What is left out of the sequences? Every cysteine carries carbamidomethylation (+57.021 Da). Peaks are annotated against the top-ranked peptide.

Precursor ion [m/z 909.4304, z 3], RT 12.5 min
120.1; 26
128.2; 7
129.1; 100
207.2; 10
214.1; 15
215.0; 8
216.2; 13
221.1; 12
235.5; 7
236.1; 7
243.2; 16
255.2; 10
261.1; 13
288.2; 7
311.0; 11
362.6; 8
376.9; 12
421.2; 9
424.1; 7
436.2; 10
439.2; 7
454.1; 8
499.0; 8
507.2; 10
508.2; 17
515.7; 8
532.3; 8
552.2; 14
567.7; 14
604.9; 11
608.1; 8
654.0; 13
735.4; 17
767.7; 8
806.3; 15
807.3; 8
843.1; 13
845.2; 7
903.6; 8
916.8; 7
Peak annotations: 261.1 [y2 +NK] | 421.2 [y3 +C] | 508.2 [y4 +S] | 735.4 [y6 +LN] | 806.3 [y7 +A] | 567.7 [y10²⁺ +AKE] | 654.0 [y17³⁺] | 216.2 [b2 +SK] | 436.2 [b4 +GY] | 507.2 [b5 +A] | 129.1 [y1-H2O] | 243.2 [y2-H2O] | 255.2 [b3-H2O] | 532.3 [y9²⁺ or y14-H2O³⁺] | 903.6 [precursor-H2O³⁺] | 120.1 [imm(F)] | 807.3 [y7 isotope]
Likeliest peptide: SKGYAFIEFASFEDAKEALNSCNK
P(correct): 99%
Other candidates: none
Calculated mass: 2725.2694 Da; Error: -0.0 ppm; Cleavages seen: 10 of 23; Observed mass: 2725.269 Da; Residues the ladder does not order: S1-K2, G3-Y4, F6-I7, E8-D14, A15-E17, L19-N20, N23-K24

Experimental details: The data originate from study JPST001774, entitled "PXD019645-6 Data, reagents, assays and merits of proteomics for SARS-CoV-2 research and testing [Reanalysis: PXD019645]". Cleaved with trypsin. Instrument: Orbitrap Fusion Lumos. Fragment m/z values are accurate only to about 0.5.